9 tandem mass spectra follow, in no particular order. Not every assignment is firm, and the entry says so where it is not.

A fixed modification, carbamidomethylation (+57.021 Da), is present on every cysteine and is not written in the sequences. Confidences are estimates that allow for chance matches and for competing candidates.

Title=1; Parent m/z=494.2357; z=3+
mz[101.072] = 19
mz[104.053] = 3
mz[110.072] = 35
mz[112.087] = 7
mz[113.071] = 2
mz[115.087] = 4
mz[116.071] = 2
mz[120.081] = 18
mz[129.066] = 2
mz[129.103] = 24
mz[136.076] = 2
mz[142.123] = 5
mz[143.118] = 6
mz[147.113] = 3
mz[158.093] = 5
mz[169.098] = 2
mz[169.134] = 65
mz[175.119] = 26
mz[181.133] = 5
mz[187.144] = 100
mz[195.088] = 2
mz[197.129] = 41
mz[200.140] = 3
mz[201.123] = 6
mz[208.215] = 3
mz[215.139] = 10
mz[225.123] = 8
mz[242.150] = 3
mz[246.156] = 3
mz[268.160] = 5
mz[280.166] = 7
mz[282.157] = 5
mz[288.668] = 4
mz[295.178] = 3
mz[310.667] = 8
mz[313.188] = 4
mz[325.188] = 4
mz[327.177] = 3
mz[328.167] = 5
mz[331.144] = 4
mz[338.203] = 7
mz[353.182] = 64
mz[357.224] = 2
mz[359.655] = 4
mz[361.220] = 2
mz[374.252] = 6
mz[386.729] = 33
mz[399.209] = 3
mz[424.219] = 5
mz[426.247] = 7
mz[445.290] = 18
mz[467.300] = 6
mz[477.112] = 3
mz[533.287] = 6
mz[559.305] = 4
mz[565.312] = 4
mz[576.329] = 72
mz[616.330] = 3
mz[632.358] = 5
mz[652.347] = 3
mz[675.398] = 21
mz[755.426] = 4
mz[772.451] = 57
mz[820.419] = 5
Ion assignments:
y1 +R	175.119
y5	533.287
y6 +V	632.358
y8 +GM	820.419
b5 2+	331.144
b6 2+ +G	359.655
y1-NH3	158.093
b3-H3PO4	327.177
b4-H3PO4	426.247
b5-H3PO4 2+	282.157
b6-H3PO4 2+	310.667
immonium M	104.053
immonium H	110.072
immonium R-NH3	112.087
Likeliest peptide: RST[Phospho]VHGMVGMGIR - 45%; else RS[Phospho]TVHGMVGMGIR - 45%
Same sequence; the site is what is uncertain.

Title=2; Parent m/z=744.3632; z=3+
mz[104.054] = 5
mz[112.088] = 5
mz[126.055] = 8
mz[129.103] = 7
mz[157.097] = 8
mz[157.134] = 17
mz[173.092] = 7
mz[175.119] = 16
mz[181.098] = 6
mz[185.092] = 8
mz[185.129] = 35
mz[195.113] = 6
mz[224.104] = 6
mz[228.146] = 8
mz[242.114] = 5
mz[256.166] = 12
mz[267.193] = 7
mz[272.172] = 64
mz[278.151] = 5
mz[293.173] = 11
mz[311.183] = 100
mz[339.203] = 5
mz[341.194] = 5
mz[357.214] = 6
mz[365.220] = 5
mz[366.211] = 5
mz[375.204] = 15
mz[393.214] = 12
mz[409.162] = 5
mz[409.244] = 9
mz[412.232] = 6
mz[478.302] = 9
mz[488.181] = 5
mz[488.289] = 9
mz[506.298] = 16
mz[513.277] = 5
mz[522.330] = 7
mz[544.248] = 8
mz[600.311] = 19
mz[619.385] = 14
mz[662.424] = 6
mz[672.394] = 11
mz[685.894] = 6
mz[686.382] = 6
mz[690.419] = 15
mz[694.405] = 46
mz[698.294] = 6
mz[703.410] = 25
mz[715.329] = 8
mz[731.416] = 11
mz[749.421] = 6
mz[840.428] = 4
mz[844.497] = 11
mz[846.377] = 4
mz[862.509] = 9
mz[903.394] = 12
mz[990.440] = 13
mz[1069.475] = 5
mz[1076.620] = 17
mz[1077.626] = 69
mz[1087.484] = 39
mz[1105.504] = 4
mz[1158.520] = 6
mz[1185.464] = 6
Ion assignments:
y1 +R	175.119
y2 +P	272.172
y6	698.294
y11	1185.464
b2 +IA	185.129
b3 +A	256.166
b4 +T	357.214
b8	749.421
b9 +I	862.509
y3-H3PO4	341.194
y4-H3PO4	412.232
y5-H3PO4	513.277
y6-H3PO4	600.311
y8-H3PO4	846.377
y9-H3PO4	903.394
y10-H3PO4	990.440
y11-H3PO4	1087.484
y11-H3PO4 2+	544.248
y12-H3PO4	1158.520
y17-H3PO4 2+	840.428
b4-H2O	339.203
b8-H2O	731.416
b9-H2O	844.497
a2	157.134
internal-PSG-H2O	224.104
internal-PSG	242.114
internal-TPPP	393.214
internal-PPTI	409.244
internal-PSGMD	488.181
internal-PPPTI	506.298
internal-PPTII	522.330
internal-PPPTII	619.385
immonium M	104.054
immonium R-NH3	112.088
Likeliest peptide: IAATPPPTIIAPSGMDSTAS[Phospho]PR - 99%

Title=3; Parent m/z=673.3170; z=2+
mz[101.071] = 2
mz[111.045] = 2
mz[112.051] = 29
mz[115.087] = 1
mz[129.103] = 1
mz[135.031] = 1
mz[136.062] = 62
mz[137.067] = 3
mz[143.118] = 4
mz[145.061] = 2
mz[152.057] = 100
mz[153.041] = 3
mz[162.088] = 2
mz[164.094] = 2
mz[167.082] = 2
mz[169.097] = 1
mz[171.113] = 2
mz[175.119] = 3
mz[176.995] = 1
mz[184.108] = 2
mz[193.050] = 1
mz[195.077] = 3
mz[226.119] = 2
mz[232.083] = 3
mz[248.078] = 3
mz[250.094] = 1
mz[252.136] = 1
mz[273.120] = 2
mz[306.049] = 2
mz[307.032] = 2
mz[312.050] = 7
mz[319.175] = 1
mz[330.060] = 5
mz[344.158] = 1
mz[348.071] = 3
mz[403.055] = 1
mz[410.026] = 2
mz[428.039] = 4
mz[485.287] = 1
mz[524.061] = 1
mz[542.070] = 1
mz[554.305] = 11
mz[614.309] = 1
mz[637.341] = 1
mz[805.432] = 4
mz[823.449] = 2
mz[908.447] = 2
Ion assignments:
y1 +R	175.119
y5	554.305
b2 +AV	171.113
y6-H3PO4	637.341
y6-H3PO4 2+	319.175
y8-H3PO4	805.432
a2	143.118
immonium Q	101.071
Likeliest peptide: AVSGQPAT[Phospho]PPNAR - 85%; else AVS[Phospho]GQPATPPNAR - 5%
Same sequence; the site is what is uncertain.

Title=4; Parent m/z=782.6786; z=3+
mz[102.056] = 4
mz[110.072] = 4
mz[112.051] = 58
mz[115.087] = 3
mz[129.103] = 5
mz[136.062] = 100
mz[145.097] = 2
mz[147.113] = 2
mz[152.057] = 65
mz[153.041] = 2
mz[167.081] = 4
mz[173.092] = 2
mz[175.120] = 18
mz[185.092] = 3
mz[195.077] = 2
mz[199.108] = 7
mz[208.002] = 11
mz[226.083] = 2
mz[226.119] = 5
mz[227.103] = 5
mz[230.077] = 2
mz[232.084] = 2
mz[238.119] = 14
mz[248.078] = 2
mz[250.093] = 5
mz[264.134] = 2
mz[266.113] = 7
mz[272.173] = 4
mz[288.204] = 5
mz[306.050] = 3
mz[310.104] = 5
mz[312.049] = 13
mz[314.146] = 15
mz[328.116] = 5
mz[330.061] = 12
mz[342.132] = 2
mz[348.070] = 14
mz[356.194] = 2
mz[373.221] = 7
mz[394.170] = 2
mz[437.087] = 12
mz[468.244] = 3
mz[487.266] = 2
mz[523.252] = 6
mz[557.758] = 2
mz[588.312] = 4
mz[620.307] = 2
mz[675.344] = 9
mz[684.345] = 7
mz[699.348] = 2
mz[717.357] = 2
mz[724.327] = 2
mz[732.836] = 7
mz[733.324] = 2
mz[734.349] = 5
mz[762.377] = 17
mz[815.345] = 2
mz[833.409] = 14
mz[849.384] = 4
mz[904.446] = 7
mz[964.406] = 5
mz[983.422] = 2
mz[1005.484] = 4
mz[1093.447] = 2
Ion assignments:
y1 +R	175.120
y3 +PT	373.221
y4 +N	487.266
y5 +T	588.312
y6 +S	675.344
y7 +S	762.377
y8 +A	833.409
y9 +A	904.446
y10 +T	1005.484
b2 +TP	199.108
b8	815.345
b10 +PA	983.422
y3-NH3	356.194
b6-H3PO4	523.252
b7-H3PO4	620.307
b8-H3PO4	717.357
immonium E	102.056
Likeliest peptide: TPTGPS[Phospho]PPPANDETAASSTNPTR - 80%; else TPT[Phospho]GPSPPPANDETAASSTNPTR - 15%
Same sequence; the site is what is uncertain.

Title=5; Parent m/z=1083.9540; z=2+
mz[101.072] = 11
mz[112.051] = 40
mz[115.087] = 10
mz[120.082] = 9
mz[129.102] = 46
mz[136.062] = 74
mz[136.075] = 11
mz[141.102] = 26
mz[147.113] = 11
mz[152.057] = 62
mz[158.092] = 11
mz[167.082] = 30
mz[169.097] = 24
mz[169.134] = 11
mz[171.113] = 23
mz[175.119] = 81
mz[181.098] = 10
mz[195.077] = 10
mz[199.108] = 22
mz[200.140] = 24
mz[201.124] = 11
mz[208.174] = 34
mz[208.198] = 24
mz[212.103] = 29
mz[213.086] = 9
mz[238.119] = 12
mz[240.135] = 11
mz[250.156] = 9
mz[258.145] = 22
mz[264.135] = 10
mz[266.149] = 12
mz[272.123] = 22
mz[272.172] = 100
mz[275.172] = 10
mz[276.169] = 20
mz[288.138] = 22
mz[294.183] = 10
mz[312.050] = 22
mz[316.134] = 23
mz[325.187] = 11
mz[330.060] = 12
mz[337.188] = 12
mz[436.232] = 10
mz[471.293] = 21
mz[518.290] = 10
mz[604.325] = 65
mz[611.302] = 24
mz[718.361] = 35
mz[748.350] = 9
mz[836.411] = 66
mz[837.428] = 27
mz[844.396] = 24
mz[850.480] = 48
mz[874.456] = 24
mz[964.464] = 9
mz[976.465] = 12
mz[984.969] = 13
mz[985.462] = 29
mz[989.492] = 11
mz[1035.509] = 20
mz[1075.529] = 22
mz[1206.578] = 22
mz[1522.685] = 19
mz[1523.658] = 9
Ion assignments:
y1 +R	175.119
y2 +T	276.169
y5 +GMF	611.302
y7 +PQ	836.411
y8 +Q	964.464
y11 +GGQ	1206.578
y1-NH3	158.092
b3-H3PO4	316.134
immonium Q	101.072
immonium F	120.082
Likeliest peptide: M[Oxidation]S[Phospho]VSSTSGQGGQQPQGMFTR - 30%; else M[Oxidation]SVSSTS[Phospho]GQGGQQPQGMFTR - 20%; else M[Oxidation]SVS[Phospho]STSGQGGQQPQGMFTR - 20%; else M[Oxidation]SVSS[Phospho]TSGQGGQQPQGMFTR - 10%
Same sequence; the site is what is uncertain.

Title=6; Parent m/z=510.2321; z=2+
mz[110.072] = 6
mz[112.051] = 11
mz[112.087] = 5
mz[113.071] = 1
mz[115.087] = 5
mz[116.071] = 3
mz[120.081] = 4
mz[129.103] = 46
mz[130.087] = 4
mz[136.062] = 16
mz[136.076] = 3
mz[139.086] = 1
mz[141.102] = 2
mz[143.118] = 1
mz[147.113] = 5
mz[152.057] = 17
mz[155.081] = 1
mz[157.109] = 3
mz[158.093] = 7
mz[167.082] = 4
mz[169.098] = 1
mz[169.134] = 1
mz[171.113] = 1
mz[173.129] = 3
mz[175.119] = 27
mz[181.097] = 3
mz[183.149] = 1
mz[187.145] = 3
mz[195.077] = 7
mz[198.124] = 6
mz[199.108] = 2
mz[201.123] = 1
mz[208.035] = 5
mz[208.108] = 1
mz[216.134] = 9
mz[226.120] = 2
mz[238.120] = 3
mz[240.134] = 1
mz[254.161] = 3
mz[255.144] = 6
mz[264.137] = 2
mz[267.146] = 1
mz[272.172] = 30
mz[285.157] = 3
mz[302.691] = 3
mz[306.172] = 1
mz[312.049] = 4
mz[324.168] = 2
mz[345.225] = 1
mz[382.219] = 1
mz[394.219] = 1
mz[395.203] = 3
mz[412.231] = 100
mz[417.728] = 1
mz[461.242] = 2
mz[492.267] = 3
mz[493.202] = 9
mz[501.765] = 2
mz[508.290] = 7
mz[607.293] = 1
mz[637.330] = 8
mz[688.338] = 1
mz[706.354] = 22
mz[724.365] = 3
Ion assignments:
y1 +R	175.119
y3 +GL	345.225
y4 +Y	508.290
y5 +E	637.330
b2 +SK	216.134
y1-H2O	157.109
y1-NH3	158.093
y6-H3PO4	706.354
y7-H3PO4 2+	417.728
b2-H2O	198.124
b2-NH3	199.108
b3-H3PO4	285.157
prec-H3PO4 2+	461.242
immonium R-NH3	112.087
immonium Y	136.076
Likeliest peptide: SKS[Phospho]EYGLR - 98%

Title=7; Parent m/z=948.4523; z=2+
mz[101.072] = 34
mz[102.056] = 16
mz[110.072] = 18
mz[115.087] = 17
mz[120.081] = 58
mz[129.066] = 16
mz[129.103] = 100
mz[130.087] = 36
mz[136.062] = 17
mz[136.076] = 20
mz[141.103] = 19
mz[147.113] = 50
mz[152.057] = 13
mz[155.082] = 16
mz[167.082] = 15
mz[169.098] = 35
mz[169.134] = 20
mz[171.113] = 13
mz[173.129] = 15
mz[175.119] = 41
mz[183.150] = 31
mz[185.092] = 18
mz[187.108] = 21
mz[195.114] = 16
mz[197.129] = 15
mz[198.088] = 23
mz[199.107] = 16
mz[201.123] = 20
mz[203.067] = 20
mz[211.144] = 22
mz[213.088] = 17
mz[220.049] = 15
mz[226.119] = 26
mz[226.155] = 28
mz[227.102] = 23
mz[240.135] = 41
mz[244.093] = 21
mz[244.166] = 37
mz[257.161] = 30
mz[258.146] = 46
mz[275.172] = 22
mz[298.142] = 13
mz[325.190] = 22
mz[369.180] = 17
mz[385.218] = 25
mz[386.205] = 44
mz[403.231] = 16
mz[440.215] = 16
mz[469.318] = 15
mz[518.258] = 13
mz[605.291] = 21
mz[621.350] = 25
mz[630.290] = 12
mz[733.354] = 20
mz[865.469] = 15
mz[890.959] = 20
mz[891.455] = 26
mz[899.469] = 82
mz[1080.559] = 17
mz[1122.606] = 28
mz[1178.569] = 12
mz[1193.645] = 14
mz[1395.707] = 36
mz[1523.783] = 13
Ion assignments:
y1 +K	147.113
y2 +Q	275.172
y3 +Q	403.231
y4 +D	518.258
y5 +S	605.291
y1-H2O	129.103
y1-NH3	130.087
y2-H2O	257.161
y2-NH3	258.146
y3-H2O	385.218
y3-NH3	386.205
b3-H3PO4	198.088
b7-H3PO4	621.350
b9-H3PO4	865.469
b11-H3PO4	1080.559
b12-H3PO4	1193.645
b14-H3PO4	1395.707
prec-H3PO4 2+	899.469
internal-GGPL	325.190
immonium Q	101.072
immonium F	120.081
Likeliest peptide: S[Phospho]AGGPLRPFSQLSDQQK - 99%

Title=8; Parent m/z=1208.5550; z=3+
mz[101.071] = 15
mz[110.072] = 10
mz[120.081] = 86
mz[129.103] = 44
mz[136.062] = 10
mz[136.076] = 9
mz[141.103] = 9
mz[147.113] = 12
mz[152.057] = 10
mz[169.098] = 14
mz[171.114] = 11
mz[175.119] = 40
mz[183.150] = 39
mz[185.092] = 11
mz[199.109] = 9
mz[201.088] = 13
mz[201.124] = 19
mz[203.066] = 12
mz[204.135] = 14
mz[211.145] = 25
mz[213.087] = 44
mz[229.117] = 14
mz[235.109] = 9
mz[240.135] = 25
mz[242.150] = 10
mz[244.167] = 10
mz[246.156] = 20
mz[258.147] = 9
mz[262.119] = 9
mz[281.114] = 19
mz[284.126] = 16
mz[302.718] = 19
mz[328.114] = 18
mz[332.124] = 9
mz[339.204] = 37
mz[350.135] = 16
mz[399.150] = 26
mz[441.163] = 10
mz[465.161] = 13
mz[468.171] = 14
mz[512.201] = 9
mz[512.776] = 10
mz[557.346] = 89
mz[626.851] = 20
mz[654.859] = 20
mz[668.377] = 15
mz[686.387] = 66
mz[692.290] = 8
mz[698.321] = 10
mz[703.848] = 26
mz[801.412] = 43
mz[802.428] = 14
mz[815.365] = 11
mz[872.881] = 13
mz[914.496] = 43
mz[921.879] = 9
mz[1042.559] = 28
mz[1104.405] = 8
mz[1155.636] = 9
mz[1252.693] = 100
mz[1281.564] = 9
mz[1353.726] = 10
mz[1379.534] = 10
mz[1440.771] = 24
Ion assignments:
y1 +R	175.119
y2 +A	246.156
y5 +PTL	557.346
y6 +E	686.387
y7 +D	801.412
y8 +L	914.496
y9 +Q	1042.559
y10 +L	1155.636
y11 +P	1252.693
y11 2+	626.851
y12 +T	1353.726
y13 +S	1440.771
b4	441.163
b5 +A	512.201
b10	1104.405
b12 +FQ	1379.534
y6-H2O	668.377
y9-H2O 2+	512.776
b12-H3PO4	1281.564
a2	201.088
internal-GL	171.114
internal-PL-CO	183.150
internal-DP-CO	185.092
internal-TP	199.109
internal-IS	201.124
internal-DS	203.066
internal-PL	211.145
internal-DP	213.087
internal-LD	229.117
internal-SF	235.109
internal-LQ	242.150
internal-PDA	284.126
internal-DPD	328.114
internal-DSF-H2O	332.124
internal-PLQ	339.204
internal-DSF	350.135
internal-DPDA	399.150
internal-DSFD	465.161
immonium Q	101.071
immonium F	120.081
Likeliest peptide: [Acetyl]-ADPDADS[Phospho]PGRFQGGLDSFDISTPLQLDEPTLAR - 90%

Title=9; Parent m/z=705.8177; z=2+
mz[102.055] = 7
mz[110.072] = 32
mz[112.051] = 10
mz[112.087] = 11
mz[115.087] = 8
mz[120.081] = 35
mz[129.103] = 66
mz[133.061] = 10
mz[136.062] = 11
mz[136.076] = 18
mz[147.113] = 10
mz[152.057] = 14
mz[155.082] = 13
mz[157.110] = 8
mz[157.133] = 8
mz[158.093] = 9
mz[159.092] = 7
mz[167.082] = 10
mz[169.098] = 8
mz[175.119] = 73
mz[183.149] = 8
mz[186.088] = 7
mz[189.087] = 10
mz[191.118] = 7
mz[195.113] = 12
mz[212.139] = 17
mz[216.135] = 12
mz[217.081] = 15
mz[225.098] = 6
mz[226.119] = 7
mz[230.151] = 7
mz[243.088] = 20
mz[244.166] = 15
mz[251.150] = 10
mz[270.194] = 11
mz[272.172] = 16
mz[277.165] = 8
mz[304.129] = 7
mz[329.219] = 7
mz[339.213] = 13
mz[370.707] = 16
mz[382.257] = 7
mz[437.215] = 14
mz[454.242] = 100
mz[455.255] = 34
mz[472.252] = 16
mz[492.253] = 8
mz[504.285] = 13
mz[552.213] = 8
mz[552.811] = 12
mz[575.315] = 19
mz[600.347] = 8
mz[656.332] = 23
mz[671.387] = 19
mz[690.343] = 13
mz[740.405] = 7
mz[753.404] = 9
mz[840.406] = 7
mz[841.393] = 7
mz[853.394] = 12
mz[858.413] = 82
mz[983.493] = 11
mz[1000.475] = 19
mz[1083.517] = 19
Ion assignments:
y1 +R	175.119
y5	575.315
y6 +D	690.343
y8 +FY	1000.475
b2 +KT	230.151
y1-H2O	157.110
y1-NH3	158.093
y9-H3PO4	1083.517
b2-H2O	212.139
immonium E	102.055
immonium R-NH3	112.087
immonium F	120.081
immonium Y	136.076
Likeliest peptide: KTT[Phospho]FYDAVTER - 98%

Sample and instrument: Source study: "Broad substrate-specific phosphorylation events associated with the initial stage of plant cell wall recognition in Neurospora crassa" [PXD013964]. Species sampled: Neurospora crassa. Cleavage enzyme: trypsin. Spectrometer: Q Exactive.